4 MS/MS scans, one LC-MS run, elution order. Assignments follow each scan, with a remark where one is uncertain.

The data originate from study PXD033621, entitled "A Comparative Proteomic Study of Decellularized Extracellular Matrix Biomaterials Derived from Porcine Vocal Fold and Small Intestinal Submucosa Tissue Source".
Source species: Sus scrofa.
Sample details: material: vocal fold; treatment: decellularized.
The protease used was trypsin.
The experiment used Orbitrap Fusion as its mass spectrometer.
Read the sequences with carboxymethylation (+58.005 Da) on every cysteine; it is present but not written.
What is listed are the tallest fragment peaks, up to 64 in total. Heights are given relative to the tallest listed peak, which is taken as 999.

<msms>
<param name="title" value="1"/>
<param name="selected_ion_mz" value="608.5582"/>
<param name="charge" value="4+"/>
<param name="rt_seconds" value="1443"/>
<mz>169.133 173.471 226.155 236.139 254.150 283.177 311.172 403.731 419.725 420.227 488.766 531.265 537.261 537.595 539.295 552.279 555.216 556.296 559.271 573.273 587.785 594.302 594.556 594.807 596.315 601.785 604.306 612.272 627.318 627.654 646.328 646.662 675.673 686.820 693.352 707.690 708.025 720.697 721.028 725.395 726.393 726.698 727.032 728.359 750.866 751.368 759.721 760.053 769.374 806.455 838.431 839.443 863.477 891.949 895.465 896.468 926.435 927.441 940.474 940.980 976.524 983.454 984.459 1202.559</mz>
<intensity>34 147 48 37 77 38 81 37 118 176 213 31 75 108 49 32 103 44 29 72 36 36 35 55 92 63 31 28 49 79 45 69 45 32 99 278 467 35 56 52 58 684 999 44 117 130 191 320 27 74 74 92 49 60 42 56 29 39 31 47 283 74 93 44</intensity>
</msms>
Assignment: GPVGPSGPPGKDGASGHP[Oxidation]GPIGPP[Oxidation]GPR
Confidence in the match: medium
Fragment matches:
ion	m/z
y24+++ isotope	727.032
y24+++	726.698
y23+++ isotope	708.025
y25+++ isotope	760.053
y10+	976.524
y23+++	707.690
y10++	488.766
y25+++	759.721
y16++ isotope	751.368
y16++	750.866
y15++	693.352
y6+	596.315
b4+	311.172
y20+++ isotope	627.654
b3+	254.150
y8+	806.455
y21+++ isotope	646.662
y19++	891.949
y26++++ 2nd isotope	594.807
y20+++	627.318
y5+	539.295
y9+	863.477
a3+	226.155
y20++ isotope	940.980
y21+++	646.328
b17++	728.359
a4+	283.177
b3-H2O+	236.139
y8++	403.731
y26++++	594.302
y26++++ isotope	594.556
b7+	552.279
y20++	940.474
precursor-NH3++++	604.306

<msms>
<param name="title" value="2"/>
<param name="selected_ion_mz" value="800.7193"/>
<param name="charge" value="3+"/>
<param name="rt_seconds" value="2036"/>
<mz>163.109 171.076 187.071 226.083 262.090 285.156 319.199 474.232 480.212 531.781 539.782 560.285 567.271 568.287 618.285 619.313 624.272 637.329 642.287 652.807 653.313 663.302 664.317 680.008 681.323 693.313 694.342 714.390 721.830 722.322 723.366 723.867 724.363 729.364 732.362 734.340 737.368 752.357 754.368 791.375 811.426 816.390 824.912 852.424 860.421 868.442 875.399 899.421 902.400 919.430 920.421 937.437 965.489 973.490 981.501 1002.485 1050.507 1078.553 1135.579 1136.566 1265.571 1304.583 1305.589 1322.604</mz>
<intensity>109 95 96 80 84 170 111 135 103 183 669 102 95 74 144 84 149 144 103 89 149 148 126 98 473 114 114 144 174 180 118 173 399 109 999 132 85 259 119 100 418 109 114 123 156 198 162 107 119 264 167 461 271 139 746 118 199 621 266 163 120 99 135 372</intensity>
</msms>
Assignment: unidentified

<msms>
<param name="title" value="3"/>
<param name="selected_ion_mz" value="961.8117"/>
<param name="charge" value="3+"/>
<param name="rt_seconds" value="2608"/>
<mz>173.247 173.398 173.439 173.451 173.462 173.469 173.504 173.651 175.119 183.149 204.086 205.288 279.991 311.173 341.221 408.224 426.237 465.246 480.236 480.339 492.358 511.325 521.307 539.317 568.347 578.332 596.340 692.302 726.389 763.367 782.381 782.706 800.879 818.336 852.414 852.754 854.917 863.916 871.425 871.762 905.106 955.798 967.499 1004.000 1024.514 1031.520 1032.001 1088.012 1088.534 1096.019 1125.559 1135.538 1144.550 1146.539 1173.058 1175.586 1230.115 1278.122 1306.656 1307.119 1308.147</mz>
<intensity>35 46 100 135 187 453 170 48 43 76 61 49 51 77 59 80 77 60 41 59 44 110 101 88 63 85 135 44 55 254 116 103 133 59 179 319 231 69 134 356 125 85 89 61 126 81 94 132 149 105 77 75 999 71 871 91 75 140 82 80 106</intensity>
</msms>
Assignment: GLTGPIGPP[Oxidation]GP[Oxidation]AGAPGDKGETGPSGPAGPTGAR
Confidence in the match: very low
Also possible: GLTGPIGP[Oxidation]P[Oxidation]GPAGAPGDKGETGPSGPAGPTGAR [very low]
Same sequence; the site is what is uncertain.
Fragment matches (top candidate):
ion	m/z
y26++	1144.550
y27++	1173.058
y19++	854.917
y29++	1278.122
b7+	596.340
b20-NH3++	871.425
y12+	1024.514
y31+++	905.106
a6+	511.325
y25++	1096.019
b6-H2O+	521.307
y11+	967.499
b6+	539.317
b7-H2O+	578.332
precursor-H2O+++	955.798
b5-H2O+	408.224
y13+	1125.559
b5+	426.237
b4-H2O+	311.173
y26-H2O++	1135.538
a7+	568.347
y8+	726.389
y1+	175.119

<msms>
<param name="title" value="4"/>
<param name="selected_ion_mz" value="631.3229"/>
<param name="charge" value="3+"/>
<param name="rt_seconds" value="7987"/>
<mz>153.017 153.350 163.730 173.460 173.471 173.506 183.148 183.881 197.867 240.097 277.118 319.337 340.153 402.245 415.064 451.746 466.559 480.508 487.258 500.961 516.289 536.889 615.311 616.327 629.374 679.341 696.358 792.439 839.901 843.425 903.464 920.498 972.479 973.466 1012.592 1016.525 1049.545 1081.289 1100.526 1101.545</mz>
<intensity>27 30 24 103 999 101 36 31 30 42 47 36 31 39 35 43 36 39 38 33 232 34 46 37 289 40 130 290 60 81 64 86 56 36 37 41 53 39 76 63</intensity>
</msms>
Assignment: QN[Deamidated]LEPLFEQYINNLR
Confidence in the match: fairly high
Fragment matches:
ion	m/z
y6+	792.439
y5+	629.374
y4+	516.289
b6+	696.358
y7+	920.498
b7+	843.425
b9+	1100.526
y7-NH3+	903.464
b8+	972.479
y8+	1049.545
internal FE	277.118
internal PLFEQ	615.311
y3+	402.245
internal EPLF	487.258
b3-NH3+	340.153